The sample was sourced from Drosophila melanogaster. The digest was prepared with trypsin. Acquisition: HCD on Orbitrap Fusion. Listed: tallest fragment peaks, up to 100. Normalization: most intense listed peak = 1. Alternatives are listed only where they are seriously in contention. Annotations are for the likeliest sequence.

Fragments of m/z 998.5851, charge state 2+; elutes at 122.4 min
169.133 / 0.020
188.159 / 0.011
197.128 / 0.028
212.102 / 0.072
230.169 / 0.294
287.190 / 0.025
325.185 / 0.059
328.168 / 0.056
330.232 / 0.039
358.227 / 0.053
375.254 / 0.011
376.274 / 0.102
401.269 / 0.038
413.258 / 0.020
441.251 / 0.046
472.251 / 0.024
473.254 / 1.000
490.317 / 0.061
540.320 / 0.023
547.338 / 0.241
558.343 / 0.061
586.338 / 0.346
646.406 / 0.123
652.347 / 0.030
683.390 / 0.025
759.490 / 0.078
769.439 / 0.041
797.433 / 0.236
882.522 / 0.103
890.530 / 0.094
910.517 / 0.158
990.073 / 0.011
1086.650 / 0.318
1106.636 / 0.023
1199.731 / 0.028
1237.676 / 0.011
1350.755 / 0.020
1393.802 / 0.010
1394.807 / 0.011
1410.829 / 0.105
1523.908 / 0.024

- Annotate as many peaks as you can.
  y1	376.274
y2	490.317
y3	547.338
y4	646.406
y5	759.490
y6	890.530
y8	1086.650
y9	1199.731
y11	1410.829
y12	1523.908
b1	287.190
b2	358.227
b3	473.254
b4	586.338
b5	683.390
b6	797.433
b7	910.517
b9	1106.636
b10	1237.676
b11	1350.755
y11-NH3	1393.802
a2	330.232
a4	558.343
a6	769.439
a7	882.522
precursor-NH3++	990.073
internal PV-CO	169.133
internal PV	197.128
internal PN	212.102
internal IPN	325.185
internal PVM	328.168
internal IPVM	441.251
internal PVMLV	540.320
internal PNIPVM	652.347
intact tag	230.169
y11-NH3 13C	1394.807

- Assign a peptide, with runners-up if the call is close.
  [+229.1629]-GADIPNIPVMLVGNK[+229.1629]
Estimated probability: 0.99
Other candidates: none

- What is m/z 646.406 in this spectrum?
  Peak at m/z 646.406, assigned y4: the last 4 residues (VGNK), charge 1+.

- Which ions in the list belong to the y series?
  y1, y2, y3, y4, y5, y6, y8, y9, y11 and y12.

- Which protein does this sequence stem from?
  RE46661p (Q29R39), residues 120 to 134; the same sequence is also encoded elsewhere (other genes: 1).

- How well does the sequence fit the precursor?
  Theoretical m/z 998.5869; mass error -1.8 ppm.